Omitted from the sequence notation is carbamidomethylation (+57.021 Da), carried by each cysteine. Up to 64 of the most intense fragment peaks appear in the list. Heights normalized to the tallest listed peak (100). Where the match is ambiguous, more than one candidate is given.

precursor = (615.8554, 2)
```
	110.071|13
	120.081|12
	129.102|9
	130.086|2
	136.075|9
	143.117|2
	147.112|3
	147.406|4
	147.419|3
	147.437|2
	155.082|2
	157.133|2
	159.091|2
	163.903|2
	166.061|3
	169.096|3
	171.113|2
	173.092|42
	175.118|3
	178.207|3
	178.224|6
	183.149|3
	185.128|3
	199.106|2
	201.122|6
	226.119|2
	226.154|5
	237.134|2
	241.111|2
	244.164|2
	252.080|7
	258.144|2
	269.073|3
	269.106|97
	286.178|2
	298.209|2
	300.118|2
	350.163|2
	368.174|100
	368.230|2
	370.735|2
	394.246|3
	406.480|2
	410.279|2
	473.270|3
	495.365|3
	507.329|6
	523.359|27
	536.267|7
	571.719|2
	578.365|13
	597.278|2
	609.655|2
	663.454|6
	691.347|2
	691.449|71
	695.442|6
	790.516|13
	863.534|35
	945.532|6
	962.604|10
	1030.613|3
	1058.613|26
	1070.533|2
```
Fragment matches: 173.092: y2; 286.178: y3; 695.442: y7; 863.534: y9; 962.604: y10; 269.106: b2; 368.174: b3; 536.267: b5; 945.532: b9; 473.270: b9^2; 1058.613: b10; 155.082: y2-H2O; 350.163: b3-H2O; 241.111: a2; 1030.613: a10; 157.133: int LA-CO; 169.096: int PA; 185.128: int LA; 226.154: int PK; 237.134: int HV; 298.209: int LAL; 394.246: int PAPK; 410.279: int APKL; 507.329: int PAPKL; 523.359: int PKLAL; 578.365: int PAPKLA; 110.071: imm H
Interpretation: MHVPAPKLALPG
Estimated confidence: highly likely, 85%
Elemental formula: C57H95N15O13S | Explained intensity: 68% | Backbone bonds with an ion: 5 of 11 | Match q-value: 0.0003 | Precursor neutral mass: 1229.696 Da | Specificity: one end was not made by the enzyme | Residues the ladder does not order: M1-H2, P4-A5, P6-A9, P11-G12

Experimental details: Sample details: run type: standard; material: synthetic tryptic peptide pool. Tandem mass spectra were obtained on Orbitrap Fusion ETD by means of HCD fragmentation. Sample: chemically synthesised peptides.